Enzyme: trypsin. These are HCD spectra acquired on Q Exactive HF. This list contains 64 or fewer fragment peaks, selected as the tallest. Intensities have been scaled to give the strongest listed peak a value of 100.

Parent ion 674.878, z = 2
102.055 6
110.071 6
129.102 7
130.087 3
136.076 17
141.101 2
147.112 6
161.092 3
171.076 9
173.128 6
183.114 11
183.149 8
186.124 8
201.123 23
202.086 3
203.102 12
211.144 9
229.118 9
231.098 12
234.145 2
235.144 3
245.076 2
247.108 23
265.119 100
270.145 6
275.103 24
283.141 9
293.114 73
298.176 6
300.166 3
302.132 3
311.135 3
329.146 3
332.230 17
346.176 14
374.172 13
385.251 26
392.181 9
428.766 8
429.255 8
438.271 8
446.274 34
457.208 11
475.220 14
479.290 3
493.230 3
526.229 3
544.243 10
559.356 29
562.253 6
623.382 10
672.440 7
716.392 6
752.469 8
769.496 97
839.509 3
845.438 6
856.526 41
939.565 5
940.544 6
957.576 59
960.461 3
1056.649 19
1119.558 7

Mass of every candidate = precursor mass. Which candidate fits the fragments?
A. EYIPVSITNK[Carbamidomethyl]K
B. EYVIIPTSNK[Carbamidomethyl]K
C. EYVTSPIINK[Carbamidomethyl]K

EYVTSPIINK[Carbamidomethyl]K, candidate C. Series b and y, matched ions: 5 for A, 8 for B and 15 for C.

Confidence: 0.90
Fragment matches: a1 (102.055), y1-H2O (129.102), y1-NH3 (130.087), imm Y (136.076), y1 (147.112), int(VT-CO) (173.128), int(VT-H2O) (183.114), int(PI-CO) (183.149), int(VT) (201.123), int(PI) (211.144), a2 (265.119), b2-H2O (275.103), b2 (293.114), int(SPI) (298.176), int(NK[Carbamidomethyl]) (300.166), y2 (332.230), b3-H2O (374.172), y6++ (385.251), b3 (392.181), y7++ (428.766), int(PIIN) (438.271), y3 (446.274), b4-H2O (475.220), y8++ (479.290), b4 (493.230), y4 (559.356), b5-H2O (562.253), y5 (672.440), y6-NH3 (752.469), y6 (769.496), y7-NH3 (839.509), y7 (856.526), y8-H2O (939.565), y8-NH3 (940.544), y8 (957.576), y9 (1056.649)